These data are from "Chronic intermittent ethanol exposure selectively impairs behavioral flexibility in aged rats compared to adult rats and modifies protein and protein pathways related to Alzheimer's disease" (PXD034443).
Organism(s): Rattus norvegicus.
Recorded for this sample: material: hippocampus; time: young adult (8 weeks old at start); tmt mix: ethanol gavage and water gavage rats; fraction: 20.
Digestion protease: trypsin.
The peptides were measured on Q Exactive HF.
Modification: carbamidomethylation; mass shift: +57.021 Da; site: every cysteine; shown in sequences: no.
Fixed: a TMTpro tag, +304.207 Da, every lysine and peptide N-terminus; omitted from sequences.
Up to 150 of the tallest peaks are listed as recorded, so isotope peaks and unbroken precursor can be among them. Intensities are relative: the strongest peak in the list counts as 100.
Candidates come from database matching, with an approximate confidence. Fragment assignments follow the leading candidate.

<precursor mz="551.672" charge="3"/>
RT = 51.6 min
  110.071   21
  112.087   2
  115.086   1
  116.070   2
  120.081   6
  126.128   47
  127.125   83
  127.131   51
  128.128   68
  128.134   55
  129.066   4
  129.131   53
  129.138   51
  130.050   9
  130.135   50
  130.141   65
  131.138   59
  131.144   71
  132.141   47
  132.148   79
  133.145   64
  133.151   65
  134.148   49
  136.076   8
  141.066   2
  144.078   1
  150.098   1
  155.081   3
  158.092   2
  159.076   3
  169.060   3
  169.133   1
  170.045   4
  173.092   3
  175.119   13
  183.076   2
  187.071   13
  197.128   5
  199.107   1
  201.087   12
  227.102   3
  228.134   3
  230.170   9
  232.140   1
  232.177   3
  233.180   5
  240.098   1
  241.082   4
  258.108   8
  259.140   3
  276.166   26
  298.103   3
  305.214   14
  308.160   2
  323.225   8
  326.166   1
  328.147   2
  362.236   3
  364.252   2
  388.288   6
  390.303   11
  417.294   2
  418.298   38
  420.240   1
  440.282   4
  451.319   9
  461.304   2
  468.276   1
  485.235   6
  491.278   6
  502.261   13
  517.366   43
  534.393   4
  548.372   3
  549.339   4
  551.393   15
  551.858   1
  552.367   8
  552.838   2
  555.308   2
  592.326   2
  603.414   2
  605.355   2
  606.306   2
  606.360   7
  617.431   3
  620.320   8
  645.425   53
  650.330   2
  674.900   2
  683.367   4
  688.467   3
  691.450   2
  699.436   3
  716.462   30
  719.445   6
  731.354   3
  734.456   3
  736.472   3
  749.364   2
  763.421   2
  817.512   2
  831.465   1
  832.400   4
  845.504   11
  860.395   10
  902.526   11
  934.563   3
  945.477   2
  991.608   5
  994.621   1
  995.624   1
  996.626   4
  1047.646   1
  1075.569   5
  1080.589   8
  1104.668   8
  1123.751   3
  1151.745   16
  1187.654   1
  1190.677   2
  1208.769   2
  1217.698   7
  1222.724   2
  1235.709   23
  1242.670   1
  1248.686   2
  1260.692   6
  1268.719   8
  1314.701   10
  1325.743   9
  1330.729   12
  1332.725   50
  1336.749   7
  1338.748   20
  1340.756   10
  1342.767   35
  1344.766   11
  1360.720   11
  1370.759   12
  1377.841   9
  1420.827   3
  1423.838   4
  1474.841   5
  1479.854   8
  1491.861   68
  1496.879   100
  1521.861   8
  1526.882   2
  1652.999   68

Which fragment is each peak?
y(1) at 175.119 | y(2) at 276.166 | y(4) at 502.261 | y(5) at 934.563 | y(6) at 1047.646 | y(7) at 1104.668 | y(8) at 1235.709 | b(1) at 418.298 | b(2) at 549.339 | b(3) at 606.360 | b(4) at 719.445 | b(5) at 1151.745 | b(7) at 1377.841 | y(1)-NH3 at 158.092 | y(2)-NH3 at 259.140 | y(4)-NH3 at 485.235 | y(8)-H2O at 1217.698 | a(1) at 390.303 | a(4) at 691.450 | a(5) at 1123.751 | prec at 1652.999 | Imm-R-NH3 at 112.087 | intact tag at 305.214 | reporter ion at 126.128 | reporter ion at 127.125 | reporter ion at 127.131 | reporter ion at 128.128 | reporter ion at 128.134 | reporter ion at 129.131 | reporter ion at 129.138 | reporter ion at 130.135 | reporter ion at 130.141 | reporter ion at 131.138 | reporter ion at 131.144 | reporter ion at 132.141 | reporter ion at 132.148 | reporter ion at 133.145 | reporter ion at 133.151 | reporter ion at 134.148

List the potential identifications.
IMGLKPETR
Assignment confidence: 99%
Not ruled out: none

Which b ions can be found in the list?
b1, b2, b3, b4, b5 and b7.